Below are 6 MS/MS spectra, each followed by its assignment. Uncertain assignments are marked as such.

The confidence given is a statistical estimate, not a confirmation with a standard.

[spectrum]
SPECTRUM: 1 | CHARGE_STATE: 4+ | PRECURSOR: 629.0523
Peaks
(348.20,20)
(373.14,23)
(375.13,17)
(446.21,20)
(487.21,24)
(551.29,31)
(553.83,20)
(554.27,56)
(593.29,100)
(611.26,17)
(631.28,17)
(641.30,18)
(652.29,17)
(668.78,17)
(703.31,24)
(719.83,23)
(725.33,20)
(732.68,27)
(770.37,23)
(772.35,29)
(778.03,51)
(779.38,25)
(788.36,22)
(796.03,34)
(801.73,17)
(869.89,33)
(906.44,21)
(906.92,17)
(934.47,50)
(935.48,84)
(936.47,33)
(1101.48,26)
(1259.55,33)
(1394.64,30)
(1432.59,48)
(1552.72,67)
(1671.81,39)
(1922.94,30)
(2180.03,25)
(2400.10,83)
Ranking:
1. IAMEFNHLYHWHPLMPDSFK (0.90)
Chemical formula: C119H165N29O28S2 | Backbone bonds with an ion: 6 of 19 | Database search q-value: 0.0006 | Protein match: Prostaglandin G/H synthase 1 (PTGS1, P23219)
Matched peaks:
m/z 593.29: y(5)
m/z 2400.10: y(19)
m/z 934.47: y(8)
m/z 1394.64: y(11)
m/z 2180.03: y(17)-H2O
m/z 779.38: y(12)^2+
m/z 487.21: int. YHW
m/z 770.37: y(12)-H2O^2+
m/z 348.20: int. HPL
m/z 641.30: y(15)^3+

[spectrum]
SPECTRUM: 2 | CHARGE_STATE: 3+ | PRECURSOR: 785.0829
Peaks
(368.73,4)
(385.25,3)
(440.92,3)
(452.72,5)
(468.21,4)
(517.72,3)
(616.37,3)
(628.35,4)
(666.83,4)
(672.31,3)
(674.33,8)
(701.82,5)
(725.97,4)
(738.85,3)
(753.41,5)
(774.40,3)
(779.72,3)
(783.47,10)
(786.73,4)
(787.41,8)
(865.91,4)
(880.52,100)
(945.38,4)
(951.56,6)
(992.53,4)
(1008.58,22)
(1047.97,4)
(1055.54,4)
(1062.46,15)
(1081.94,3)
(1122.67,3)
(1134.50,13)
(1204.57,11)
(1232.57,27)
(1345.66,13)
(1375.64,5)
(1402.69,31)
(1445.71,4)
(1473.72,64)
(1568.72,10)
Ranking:
1. M[+15.9949]HKEEHEVAVLGPPPSTILPR (0.60)
2. anything else (0.40)
Matched peaks:
m/z 880.52: y(8)
m/z 1473.72: b(13)
m/z 783.47: y(7)
m/z 385.25: y(3)

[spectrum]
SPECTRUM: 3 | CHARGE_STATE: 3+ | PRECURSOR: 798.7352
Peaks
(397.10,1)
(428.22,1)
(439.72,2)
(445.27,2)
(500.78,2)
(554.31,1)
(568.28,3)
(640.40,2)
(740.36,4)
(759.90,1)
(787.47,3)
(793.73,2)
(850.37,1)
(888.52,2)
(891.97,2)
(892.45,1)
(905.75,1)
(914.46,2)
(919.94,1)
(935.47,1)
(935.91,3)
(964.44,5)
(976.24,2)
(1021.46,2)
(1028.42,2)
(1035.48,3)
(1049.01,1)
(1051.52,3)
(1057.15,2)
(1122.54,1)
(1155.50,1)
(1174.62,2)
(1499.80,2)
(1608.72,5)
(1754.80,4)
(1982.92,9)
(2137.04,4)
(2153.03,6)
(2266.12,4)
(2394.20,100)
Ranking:
1. KLGILDFTEQDVASHQSYSQK (0.99)
Chemical formula: C105H164N28O36 | Backbone bonds with an ion: 11 of 20 | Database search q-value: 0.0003 | Protein match: Hematopoietic progenitor cell antigen CD34 (CD34, P28906)
Matched peaks:
m/z 2394.20: prec
m/z 1982.92: y(17)
m/z 2153.03: y(19)
m/z 964.44: y(8)
m/z 1754.80: y(15)
m/z 740.36: y(6)
m/z 2266.12: y(20)
m/z 1035.48: y(9)
m/z 787.47: b(7)
m/z 1051.52: b(19)-H2O^2+
m/z 640.40: b(6)
m/z 888.52: b(8)
m/z 1499.80: b(14)-H2O
m/z 891.97: b(16)^2+
m/z 935.47: b(17)^2+

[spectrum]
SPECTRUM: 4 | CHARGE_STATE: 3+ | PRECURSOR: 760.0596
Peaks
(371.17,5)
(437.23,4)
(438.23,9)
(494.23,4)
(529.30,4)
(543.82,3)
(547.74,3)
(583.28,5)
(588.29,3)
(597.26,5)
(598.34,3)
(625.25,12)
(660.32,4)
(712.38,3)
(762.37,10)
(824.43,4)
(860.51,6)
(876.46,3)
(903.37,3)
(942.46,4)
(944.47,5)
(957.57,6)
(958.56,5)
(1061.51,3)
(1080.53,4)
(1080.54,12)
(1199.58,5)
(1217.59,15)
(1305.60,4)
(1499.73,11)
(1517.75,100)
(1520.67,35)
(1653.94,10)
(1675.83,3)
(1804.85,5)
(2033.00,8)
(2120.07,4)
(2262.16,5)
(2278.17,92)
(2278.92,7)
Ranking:
1. AAQC[+57.0215]GHPVLC[+57.0215]VQPHHIGVAVK (0.90)
Chemical formula: C99H160N32O26S2 | Backbone bonds with an ion: 5 of 20 | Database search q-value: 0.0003 | Protein match: Nuclear factor 1 C-type (NFIC, P08651)
Matched peaks:
m/z 2278.17: prec
m/z 625.25: b(6)
m/z 1653.94: y(15)
m/z 2033.00: b(19)
m/z 957.57: y(9)
m/z 860.51: y(8)
m/z 597.26: a(6)
m/z 547.74: b(10)^2+

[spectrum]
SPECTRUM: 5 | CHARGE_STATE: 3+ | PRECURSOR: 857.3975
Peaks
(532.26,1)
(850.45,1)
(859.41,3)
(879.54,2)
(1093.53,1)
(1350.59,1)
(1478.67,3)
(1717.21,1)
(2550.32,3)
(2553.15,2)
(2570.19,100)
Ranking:
1. KDC[+57.0215]KDVDEC[+57.0215]SLKPSIC[+57.0215]GTAVC[+57.0215]K (0.60)
2. anything else (0.40)
Matched peaks:
m/z 2570.19: prec
m/z 1478.67: b(12)
m/z 1350.59: b(11)
m/z 532.26: b(4)

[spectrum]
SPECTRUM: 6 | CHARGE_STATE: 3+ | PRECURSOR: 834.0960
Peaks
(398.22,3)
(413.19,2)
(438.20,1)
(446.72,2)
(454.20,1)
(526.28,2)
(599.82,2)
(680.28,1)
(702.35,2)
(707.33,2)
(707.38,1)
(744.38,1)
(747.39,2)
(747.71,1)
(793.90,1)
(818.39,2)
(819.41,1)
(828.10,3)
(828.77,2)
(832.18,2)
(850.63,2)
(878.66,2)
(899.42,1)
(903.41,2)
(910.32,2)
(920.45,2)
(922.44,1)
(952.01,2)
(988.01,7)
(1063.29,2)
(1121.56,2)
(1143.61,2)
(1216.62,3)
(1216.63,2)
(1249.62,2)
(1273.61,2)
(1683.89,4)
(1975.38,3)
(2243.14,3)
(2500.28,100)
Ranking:
1. LFHQHQEPAKPAVQAPWSTAEK (0.60)
2. anything else (0.40)
Matched peaks:
m/z 2500.28: prec
m/z 988.01: y(18)^2+
m/z 828.10: prec-H2O^3+
m/z 1216.62: b(10)
m/z 398.22: b(3)
m/z 818.39: y(7)
m/z 920.45: b(7)
m/z 903.41: b(7)-NH3
m/z 526.28: b(4)

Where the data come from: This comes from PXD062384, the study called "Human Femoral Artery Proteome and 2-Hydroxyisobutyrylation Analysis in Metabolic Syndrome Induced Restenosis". Sample from Homo sapiens. The protein sample was treated with trypsin for digestion. Spectra were acquired on timsTOF Pro. Fragment m/z values are singly charged equivalents where a charge could be assigned, and as recorded otherwise.